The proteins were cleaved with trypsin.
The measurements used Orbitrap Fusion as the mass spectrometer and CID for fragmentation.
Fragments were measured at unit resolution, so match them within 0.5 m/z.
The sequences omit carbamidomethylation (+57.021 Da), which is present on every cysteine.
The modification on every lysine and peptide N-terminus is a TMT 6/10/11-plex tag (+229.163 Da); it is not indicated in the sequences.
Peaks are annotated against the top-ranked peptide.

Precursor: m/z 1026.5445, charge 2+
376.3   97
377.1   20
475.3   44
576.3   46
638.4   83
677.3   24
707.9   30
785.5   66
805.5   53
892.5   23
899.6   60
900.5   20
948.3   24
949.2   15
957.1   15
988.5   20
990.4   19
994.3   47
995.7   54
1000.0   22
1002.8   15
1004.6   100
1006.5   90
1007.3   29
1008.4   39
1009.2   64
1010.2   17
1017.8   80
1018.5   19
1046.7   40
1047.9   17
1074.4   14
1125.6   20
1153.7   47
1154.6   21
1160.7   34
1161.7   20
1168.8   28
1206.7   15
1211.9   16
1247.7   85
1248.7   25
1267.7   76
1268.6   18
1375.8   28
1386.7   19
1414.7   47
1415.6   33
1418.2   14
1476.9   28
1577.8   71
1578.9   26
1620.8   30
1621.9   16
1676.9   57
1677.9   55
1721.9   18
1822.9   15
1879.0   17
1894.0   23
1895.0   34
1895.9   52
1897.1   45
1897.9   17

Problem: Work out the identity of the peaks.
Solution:
mz,ion
376.3,y1
475.3,y2
576.3,b4
638.4,y3
677.3,b5
785.5,y4
805.5,b6
892.5,b7
899.6,y5
900.5,y5 isotope
988.5,b8-H2O
1006.5,b8
1007.3,b8 isotope
1017.8,parent-H2O^2
1046.7,y6
1047.9,y6 isotope
1125.6,a9
1153.7,b9
1154.6,b9 isotope
1160.7,y7
1161.7,y7 isotope
1247.7,y8
1248.7,y8 isotope
1267.7,b10
1268.6,b10 isotope
1375.8,y9
1414.7,b11
1415.6,b11 isotope
1476.9,y10
1577.8,b12
1578.9,b12 isotope
1620.8,y12
1621.9,y12 isotope
1676.9,b13
1677.9,b13 isotope
1721.9,y13

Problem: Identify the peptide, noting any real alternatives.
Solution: TTGSTQSNFNFYVK
Est. probability: 99%
Competing matches: none

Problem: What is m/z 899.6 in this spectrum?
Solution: m/z 899.6: y5, the last 5 residues (NFYVK), charge 1+.

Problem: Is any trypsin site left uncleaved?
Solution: It has none.

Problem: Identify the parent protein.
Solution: Discoidin, CUB and LCCL domain-containing protein 1 (DCBLD1, Q8N8Z6), residues 329 to 342.

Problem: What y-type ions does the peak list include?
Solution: y1, y2, y3, y4, y5, y6, y7, y8, y9, y10, y12 and y13.